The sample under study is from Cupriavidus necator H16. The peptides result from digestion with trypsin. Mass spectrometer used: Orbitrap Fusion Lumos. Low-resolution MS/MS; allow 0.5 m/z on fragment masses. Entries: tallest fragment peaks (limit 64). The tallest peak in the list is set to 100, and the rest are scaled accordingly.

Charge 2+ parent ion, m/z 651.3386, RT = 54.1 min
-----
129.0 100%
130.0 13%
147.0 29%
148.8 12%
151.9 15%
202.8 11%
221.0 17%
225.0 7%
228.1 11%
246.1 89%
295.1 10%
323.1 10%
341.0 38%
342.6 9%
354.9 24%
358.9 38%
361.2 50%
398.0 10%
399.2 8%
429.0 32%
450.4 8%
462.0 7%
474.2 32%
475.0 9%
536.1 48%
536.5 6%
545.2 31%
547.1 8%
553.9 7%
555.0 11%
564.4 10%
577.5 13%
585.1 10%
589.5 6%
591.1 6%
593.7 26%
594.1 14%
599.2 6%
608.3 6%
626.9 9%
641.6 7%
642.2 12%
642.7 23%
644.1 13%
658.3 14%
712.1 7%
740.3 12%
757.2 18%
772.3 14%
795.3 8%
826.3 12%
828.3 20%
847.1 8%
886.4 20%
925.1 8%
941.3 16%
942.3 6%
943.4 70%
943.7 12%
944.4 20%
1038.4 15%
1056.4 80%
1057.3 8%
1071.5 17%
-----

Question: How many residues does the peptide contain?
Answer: Number of residues: 12.

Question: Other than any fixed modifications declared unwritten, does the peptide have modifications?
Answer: Modifications to report: none.

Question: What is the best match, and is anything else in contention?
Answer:
#1 DDKGNNIALDVK (99%)

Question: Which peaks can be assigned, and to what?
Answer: 129.0 = y1-H2O, 147.0 = y1, 228.1 = y2-H2O, 246.1 = y2, 341.0 = b3-H2O, 358.9 = b3, 361.2 = y3, 398.0 = b4-H2O, 474.2 = y4, 475.0 = y4 M+1, 536.1 = y10++, 545.2 = y5, 593.7 = y11++, 642.2 = p-H2O++, 644.1 = b6, 658.3 = y6, 740.3 = b7-NH3, 757.2 = b7, 772.3 = y7, 828.3 = b8, 886.4 = y8, 941.3 = b9, 942.3 = b9 M+1, 943.4 = y9, 1038.4 = b10-H2O, 1056.4 = b10, 1057.3 = b10 M+1, 1071.5 = y10

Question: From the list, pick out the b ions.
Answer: b3, b6, b7, b8, b9 and b10.

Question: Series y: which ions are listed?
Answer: y1, y2, y3, y4, y5, y6, y7, y8, y9, y10 and y11.